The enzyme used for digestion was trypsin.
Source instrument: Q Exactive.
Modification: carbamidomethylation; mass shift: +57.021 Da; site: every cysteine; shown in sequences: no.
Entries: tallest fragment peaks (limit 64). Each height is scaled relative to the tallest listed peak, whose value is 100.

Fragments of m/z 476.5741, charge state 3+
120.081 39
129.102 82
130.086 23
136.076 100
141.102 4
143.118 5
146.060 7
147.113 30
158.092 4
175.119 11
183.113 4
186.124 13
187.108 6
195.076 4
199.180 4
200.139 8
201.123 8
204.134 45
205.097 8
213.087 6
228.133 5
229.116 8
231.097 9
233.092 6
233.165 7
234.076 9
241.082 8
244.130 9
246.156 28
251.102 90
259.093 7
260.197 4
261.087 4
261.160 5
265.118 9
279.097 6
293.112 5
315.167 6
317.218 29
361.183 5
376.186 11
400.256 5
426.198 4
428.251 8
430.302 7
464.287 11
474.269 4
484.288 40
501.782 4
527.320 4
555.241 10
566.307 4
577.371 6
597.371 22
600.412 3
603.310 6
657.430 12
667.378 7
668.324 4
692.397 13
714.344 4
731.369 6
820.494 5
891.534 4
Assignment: N(deam)YEEAKDLFLGK
Confidence: 95%
Mass error: +1.7 ppm | Intensity explained: 71% | Measured neutral mass: 1426.700 Da
Fragment annotation: imm. F at 120.081, y1-H2O at 129.102, y1-NH3 at 130.086, imm. Y at 136.076, y1 at 147.113, y2-H2O at 186.124, y2-NH3 at 187.108, internal AK at 200.139, internal DL-CO at 201.123, y2 at 204.134, internal DL at 229.116, internal EE-CO at 231.097, internal LF-CO at 233.165, internal EE-H2O at 241.082, internal KD at 244.130, a2 at 251.102, internal EE at 259.093, b2-H2O at 261.087, internal LF at 261.160, internal YE-CO at 265.118, b2 at 279.097, internal YE at 293.112, internal AKD at 315.167, y3 at 317.218, internal DLF at 376.186, internal AKDL at 428.251, y4 at 464.287, y9-H2O^2+ at 501.782, y10-H2O^2+ at 566.307, y5 at 577.371, y6 at 692.397, y7 at 820.494, y8 at 891.534